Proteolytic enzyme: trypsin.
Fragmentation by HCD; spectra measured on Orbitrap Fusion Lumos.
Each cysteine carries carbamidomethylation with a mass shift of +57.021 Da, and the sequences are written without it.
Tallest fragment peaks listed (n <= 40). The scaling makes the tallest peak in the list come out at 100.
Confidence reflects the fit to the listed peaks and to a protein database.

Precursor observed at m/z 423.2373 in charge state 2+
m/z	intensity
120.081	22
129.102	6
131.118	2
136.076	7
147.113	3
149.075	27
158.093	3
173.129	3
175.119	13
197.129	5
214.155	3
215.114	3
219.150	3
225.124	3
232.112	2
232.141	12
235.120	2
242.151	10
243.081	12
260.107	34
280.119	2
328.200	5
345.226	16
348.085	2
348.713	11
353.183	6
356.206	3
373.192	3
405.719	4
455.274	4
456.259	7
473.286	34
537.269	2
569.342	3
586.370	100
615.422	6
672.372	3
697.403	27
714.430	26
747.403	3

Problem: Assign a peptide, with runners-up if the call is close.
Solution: MQLQLGR
Match probability: 99%
Also possible: none found

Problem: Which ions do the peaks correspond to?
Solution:
- y1-NH3+, 158.093
- y1+, 175.119
- QL-CO internal, 214.155
- y2-NH3+, 215.114
- a2+, 232.112
- y2+, 232.141
- QL internal, 242.151
- b2-NH3+, 243.081
- b2+, 260.107
- y3-NH3+, 328.200
- y3+, 345.226
- b3+, 373.192
- y4-H2O+, 455.274
- y4-NH3+, 456.259
- y4+, 473.286
- y5-NH3+, 569.342
- y5+, 586.370
- y6-NH3+, 697.403
- y6+, 714.430

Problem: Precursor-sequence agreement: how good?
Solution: A theoretical m/z of 423.2367 puts the error at +1.3 ppm.

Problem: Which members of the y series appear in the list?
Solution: y1, y2, y3, y4, y5 and y6.

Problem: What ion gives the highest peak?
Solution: The peak at m/z 586.370 is assigned to y5+, which represents the last 5 residues (LQLGR), charge 1+.

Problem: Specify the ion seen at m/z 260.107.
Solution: Ion b2+ is the peak at m/z 260.107: the first 2 residues (MQ), charge 1+.